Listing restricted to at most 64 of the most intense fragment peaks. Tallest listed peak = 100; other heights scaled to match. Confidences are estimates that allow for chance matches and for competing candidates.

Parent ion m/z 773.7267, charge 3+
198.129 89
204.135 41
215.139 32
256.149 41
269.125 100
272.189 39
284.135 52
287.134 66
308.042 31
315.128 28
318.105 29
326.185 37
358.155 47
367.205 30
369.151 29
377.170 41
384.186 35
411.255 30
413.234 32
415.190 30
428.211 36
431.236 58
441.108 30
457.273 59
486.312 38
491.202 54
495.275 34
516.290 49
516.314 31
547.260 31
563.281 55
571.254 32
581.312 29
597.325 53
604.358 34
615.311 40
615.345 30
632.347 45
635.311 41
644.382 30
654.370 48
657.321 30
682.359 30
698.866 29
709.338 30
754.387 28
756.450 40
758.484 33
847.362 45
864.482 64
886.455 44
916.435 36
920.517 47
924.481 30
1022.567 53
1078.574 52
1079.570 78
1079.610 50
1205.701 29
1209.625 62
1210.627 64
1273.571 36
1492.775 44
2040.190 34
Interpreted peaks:
y4	516.314
y5 +Q	644.382
y7 +YL	920.517
y9 +GT	1078.574
y10 +M	1209.625
y12 +PW	1492.775
b3 +GQT	287.134
b9	924.481
b3-H2O	269.125
y10 isotope	1210.627
Best match: GQTLLEGQPWMGTYLQDLLR 0.90
Theoretical neutral mass: 2318.1729 Da
Intensity explained: 20%
Neutral mass: 2318.158 Da
Order taken from the database: G1-T3, L4-Q8, G12-T13, Y14-L15, D17-R20

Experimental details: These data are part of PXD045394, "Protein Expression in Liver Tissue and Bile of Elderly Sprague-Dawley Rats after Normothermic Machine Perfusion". The analysed material came from Rattus norvegicus. Recorded for this sample: strain: Sprague-Dawley; material: liver tissue. enzyme=trypsin. MS used: impact II.